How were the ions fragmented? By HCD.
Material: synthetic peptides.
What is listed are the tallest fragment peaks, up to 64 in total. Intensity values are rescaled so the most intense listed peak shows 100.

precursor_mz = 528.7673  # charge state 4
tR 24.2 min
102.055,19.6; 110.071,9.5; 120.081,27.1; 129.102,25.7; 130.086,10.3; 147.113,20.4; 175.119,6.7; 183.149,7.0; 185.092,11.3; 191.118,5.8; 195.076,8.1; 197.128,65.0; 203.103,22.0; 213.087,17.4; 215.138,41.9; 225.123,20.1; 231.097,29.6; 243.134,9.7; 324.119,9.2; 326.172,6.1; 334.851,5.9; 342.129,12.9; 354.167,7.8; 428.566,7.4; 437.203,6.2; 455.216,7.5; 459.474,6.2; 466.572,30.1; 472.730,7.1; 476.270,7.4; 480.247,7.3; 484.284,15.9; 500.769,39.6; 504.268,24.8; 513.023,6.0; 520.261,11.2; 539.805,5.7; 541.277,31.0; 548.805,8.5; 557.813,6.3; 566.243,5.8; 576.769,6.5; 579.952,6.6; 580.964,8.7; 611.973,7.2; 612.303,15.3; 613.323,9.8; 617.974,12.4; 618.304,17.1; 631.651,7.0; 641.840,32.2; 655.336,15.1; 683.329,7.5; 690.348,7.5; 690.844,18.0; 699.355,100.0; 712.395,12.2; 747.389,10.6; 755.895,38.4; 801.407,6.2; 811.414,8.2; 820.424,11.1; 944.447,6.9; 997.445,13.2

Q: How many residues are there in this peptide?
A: The peptide has 18 residues.

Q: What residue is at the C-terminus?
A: Lysine, symbol K.

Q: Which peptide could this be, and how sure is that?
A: ELETELDGEQKQHVETVK
Assignment confidence: 0.99

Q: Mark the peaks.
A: [(147.113, "y1+"), (476.270, "y4+"), (712.395, "y6+"), (548.805, "y9++"), (613.323, "y10++"), (641.840, "y11++"), (699.355, "y12++"), (466.572, "y12+++"), (755.895, "y13++"), (504.268, "y13+++"), (820.424, "y14++"), (580.964, "y15+++"), (243.134, "b2+"), (129.102, "y1-H2O+"), (130.086, "y1-NH3+"), (539.805, "y9-H2O++"), (690.348, "y12-H2O++"), (690.844, "y12-NH3++"), (747.389, "y13-NH3++"), (811.414, "y14-H2O++"), (225.123, "b2-H2O+"), (354.167, "b3-H2O+"), (455.216, "b4-H2O+"), (102.055, "a1+"), (215.138, "a2+"), (203.103, "int. ET-CO"), (213.087, "int. ET-H2O"), (231.097, "int. ET"), (110.071, "H immonium")]

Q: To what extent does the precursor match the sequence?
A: m/z (calc) = 528.7668; error = +0.9 ppm.

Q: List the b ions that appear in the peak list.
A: b2.

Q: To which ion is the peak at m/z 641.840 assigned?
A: The peak at m/z 641.840 is y11++: the last 11 residues (GEQKQHVETVK), charge 2+.